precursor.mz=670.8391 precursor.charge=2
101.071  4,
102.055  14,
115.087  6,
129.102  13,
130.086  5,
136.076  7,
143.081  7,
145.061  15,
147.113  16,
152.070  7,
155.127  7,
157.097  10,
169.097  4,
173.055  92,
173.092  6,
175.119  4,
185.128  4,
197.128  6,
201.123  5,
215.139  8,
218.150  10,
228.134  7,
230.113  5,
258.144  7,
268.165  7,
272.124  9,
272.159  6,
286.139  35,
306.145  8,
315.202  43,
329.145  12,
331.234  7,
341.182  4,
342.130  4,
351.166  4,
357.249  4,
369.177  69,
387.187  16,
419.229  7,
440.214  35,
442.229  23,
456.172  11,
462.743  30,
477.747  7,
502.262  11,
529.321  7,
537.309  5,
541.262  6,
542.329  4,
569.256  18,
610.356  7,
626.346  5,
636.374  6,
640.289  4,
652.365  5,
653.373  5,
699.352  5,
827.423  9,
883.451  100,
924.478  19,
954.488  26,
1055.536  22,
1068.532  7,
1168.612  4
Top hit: (+43.01)-ELTAPDENIPAK
Est. probability: 99%
Alternatives: none in contention
Molecular formula: C57H93N15O22 | Monoisotopic mass: 1339.6620 Da | Backbone bonds with an ion: 8 of 11 | Organism: Homo sapiens | Order not shown by the fragments: P5-E7, N8-I9
Assigned peaks: 147.11 is y1, 218.15 is y2, 315.20 is y3, 542.33 is y5, 883.45 is y8, 442.23 is y8^2, 954.49 is y9, 477.75 is y9^2, 1055.54 is y10, 1168.61 is y11, 173.06 is b1, 286.14 is b2, 387.19 is b3, 129.10 is y1-H2O, 130.09 is y1-NH3, 201.12 is y2-NH3, 369.18 is b3-H2O, 440.21 is b4-H2O, 145.06 is a1, 258.14 is a2, 169.10 is internal AP, 173.09 is internal TA, 197.13 is internal LT-H2O, 215.14 is internal LT, 228.13 is internal NI, 342.13 is internal PDE, 456.17 is internal PDEN, 569.26 is internal PDENI, 102.06 is immonium E

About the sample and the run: Sample from Homo sapiens. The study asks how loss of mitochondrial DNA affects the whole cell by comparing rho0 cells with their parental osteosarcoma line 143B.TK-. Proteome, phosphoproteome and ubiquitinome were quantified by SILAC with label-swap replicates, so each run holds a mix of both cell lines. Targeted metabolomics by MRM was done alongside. Sample details: material: cells; strain: 143B.TK- and its rho0 derivative (mixed); method: SILAC labelling, Q Exactive; silac mix: rho0 cells versus parental 143B.TK- cells. For digestion, trypsin was used. Acquired with HCD fragmentation.